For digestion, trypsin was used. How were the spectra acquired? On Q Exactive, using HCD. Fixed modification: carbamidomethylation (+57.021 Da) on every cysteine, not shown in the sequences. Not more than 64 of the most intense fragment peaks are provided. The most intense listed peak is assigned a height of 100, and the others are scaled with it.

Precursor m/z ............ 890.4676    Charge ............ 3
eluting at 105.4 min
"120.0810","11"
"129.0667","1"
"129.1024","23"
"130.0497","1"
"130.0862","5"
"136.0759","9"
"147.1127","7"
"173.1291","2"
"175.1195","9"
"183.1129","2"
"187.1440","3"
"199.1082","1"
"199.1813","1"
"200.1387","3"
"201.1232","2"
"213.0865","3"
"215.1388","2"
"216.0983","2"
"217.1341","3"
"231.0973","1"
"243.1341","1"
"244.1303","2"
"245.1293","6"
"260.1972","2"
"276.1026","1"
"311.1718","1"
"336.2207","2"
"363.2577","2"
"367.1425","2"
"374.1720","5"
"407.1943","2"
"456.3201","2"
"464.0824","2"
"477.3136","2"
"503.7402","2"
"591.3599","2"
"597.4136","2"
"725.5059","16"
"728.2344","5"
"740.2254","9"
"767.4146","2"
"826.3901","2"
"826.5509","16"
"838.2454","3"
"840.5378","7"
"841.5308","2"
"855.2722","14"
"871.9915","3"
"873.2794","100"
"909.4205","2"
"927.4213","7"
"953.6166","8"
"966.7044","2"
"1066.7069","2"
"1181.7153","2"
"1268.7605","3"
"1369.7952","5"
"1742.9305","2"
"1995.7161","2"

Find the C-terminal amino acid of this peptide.
Lysine (K)

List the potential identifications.
KYDFSANTPFETSDILDLRPVIK - 99%

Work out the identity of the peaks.
imm. F (120.0810); y_1-18 (129.1024); y_1-17 (130.0862); imm. Y (136.0759); y_1 (147.1127); y_2 (260.1972); y_6(2+) (363.2577); internal PFE (374.1720); b_3 (407.1943); y_4 (456.3201); y_8(2+) (477.3136); b_9-18(2+) (503.7402); y_10(2+) (591.3599); y_6 (725.5059); y_7 (840.5378); y_15(2+) (871.9915); b_8-18 (909.4205); b_8 (927.4213); y_8 (953.6166); y_9 (1066.7069); y_10 (1181.7153); y_11 (1268.7605); y_12 (1369.7952)